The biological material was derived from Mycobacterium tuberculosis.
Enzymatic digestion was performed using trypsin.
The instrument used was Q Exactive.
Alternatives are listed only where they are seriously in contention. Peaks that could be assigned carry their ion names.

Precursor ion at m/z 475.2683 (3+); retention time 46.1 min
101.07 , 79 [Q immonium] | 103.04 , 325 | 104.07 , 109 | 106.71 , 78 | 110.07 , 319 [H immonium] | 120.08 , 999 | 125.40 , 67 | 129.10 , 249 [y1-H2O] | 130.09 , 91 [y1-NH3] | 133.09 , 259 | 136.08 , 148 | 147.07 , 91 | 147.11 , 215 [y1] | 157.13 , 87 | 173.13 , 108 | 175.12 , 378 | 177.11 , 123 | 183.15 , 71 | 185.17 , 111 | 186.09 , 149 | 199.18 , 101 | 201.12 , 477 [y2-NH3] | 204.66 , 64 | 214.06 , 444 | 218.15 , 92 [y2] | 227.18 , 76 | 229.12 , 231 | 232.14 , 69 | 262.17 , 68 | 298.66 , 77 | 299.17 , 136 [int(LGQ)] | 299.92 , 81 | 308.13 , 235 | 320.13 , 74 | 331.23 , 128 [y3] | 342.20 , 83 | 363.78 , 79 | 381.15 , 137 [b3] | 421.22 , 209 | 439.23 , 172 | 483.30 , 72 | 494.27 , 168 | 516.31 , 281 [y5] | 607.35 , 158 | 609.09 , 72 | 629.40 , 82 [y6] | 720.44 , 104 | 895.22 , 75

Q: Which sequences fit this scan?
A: NEHITSLLGQLAK
Confidence: 99%

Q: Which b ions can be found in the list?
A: b3.

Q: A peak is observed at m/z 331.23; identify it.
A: The signal at m/z 331.23 is annotated y3: the last 3 residues (LAK), charge 1+.

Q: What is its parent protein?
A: Probable nicotinate-nucleotide adenylyltransferase (nadD, P9WJJ5), residues 136 to 148.